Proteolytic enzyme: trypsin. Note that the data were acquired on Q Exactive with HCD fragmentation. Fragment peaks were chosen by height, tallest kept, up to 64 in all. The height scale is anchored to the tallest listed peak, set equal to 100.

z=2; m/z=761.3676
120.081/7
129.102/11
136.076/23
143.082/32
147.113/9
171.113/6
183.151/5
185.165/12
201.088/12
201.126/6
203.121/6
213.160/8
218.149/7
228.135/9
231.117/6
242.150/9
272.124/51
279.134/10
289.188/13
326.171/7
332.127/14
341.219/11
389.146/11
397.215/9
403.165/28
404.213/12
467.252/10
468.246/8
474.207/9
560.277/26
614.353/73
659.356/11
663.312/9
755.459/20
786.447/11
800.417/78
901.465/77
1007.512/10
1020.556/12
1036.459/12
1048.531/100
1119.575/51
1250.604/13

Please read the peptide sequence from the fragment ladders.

At charge 2+, a precursor m/z of 761.3676 gives a neutral mass of 1520.721 Da.

The y series goes from the C-terminus, and its starting value is water plus a proton (19.018):
y1 147.113: +128.095 = K
y2 218.149: +71.036 = A
y3 289.188: +71.039 = A
y4 404.213: +115.025 = D
y6 614.353: +210.140 = perhaps L/I + P (order unknown)
y 800.417: +186.064 = perhaps W, or A + D, or E + G (order unknown)
y 901.465: +101.048 = T
y 1048.531: +147.066 = F
y 1119.575: +71.044 = A
y 1250.604: +131.029 = M
Intact peptide (MH+) less the final y ion: 271.12 = perhaps D + R (order unknown)

b series, N-terminal residue first, counted from a proton (1.007):
b2 143.082: +142.075 = tentatively A + A
b3 272.124: +129.042 = E
b4 403.165: +131.041 = M
b5 474.207: +71.042 = A

From these steps alone: {142.075}EMAFT{186.064}{210.140}DAAK.

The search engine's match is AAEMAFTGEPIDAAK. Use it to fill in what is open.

142.075: AA, 142.074 by calculation
186.064: GE, 186.064 by calculation
210.140: PI, 210.137 by calculation
Total: 1520.718 Da calculated, 1520.721 Da from the precursor.

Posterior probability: 0.99
Fragment assignments: 1048.531 is y10+, 800.417 is y8+, 901.465 is y9+, 614.353 is y6+, 1119.575 is y11+, 272.124 is b3+, 143.082 is b2+, 403.165 is b4+, 332.127 is internal-AEM, 1250.604 is y12+, 289.188 is y3+, 201.088 is internal-AE, 404.213 is y4+, 129.102 is y1-H2O+, 474.207 is b5+, 147.113 is y1+, 468.246 is internal-PIDAA, 326.171 is internal-PID, 218.149 is y2+, 120.081 is immonium F, 201.126 is y2-NH3+